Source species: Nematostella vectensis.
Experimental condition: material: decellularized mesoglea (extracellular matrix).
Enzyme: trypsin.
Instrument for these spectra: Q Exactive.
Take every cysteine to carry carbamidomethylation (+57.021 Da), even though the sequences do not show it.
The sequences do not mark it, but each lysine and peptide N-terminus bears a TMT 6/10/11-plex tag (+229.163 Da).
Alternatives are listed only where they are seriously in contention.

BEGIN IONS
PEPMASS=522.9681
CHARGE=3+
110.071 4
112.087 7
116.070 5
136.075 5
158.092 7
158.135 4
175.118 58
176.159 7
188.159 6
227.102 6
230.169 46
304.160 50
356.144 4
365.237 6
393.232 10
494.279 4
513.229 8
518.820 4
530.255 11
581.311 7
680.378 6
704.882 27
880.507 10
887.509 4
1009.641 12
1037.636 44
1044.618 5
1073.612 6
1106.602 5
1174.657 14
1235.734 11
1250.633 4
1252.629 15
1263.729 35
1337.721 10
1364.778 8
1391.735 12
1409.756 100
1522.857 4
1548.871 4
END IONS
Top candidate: YTSVKPEER
Match confidence: 0.99
Modifications: only the fixed ones
Theoretical neutral mass: 1565.8819 Da
Share of listed intensity explained: 61%
Backbone bonds with an ion: 7 of 8
Observed mass: 1565.882 Da
Stretches of unproven order: P6-E7
Labelled peaks:
ion	m/z
imm. R-NH3	112.087
imm. Y	136.075
y1-NH3	158.092
y1	175.118
PE internal	227.102
intact tag	230.169
y2	304.160
PEE internal	356.144
a1	365.237
b1	393.232
b2	494.279
y4-NH3	513.229
y4	530.255
b3	581.311
b4	680.378
y5	887.509
a5	1009.641
b5	1037.636
y7	1073.612
y8	1174.657
a7	1235.734
b7	1263.729